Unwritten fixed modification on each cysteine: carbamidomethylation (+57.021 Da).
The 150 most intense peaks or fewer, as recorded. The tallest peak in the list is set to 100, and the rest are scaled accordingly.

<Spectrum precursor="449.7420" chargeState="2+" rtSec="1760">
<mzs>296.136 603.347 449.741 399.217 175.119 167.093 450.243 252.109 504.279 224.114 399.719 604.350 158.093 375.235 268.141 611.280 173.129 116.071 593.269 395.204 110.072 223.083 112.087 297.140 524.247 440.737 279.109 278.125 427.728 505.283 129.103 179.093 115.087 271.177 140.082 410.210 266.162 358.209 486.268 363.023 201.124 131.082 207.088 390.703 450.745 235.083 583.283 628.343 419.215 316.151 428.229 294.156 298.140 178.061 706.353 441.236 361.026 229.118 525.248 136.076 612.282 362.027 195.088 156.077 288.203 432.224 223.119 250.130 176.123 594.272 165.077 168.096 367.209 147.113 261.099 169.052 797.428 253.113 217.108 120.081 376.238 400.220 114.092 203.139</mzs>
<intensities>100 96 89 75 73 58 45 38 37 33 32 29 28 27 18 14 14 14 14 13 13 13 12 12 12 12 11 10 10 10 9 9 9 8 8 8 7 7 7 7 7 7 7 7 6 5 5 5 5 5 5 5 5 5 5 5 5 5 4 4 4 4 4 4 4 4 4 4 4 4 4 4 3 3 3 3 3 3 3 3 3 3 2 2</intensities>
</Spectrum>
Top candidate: HEKESLR (90%)
PTMs: none | Chemical formula: C37H63N13O13 | Error: +2.9 ppm | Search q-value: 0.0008 | Order not fixed by the main ion series: H1-K3
Fragment assignments:
175.119 → y1 +R
288.203 → y2 +L
375.235 → y3 +S
504.279 → y4 +E
395.204 → b3 +HEK
524.247 → b4 +E
611.280 → b5 +S
158.093 → y1-NH3
271.177 → y2-NH3
358.209 → y3-NH3
486.268 → y4-H2O
593.269 → b5-H2O
706.353 → b6-H2O
367.209 → a3
583.283 → a5
440.737 → precursor-H2O^2+
449.741 → precursor^2+
110.072 → imm. H
112.087 → imm. R-NH3
176.123 → y1 13C
376.238 → y3 13C
441.236 → precursor-H2O^2+ 13C
450.243 → precursor^2+ 13C
450.745 → precursor^2+ 13C2
505.283 → y4 13C
525.248 → b4 13C
594.272 → b5-H2O 13C
612.282 → b5 13C

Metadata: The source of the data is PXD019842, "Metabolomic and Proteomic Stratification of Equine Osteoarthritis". Sample species: Equus caballus. Sample details: material: synovial fluid; extract: ProteoMiner depleted. Peptides were generated by digestion with trypsin. Measured on Q Exactive.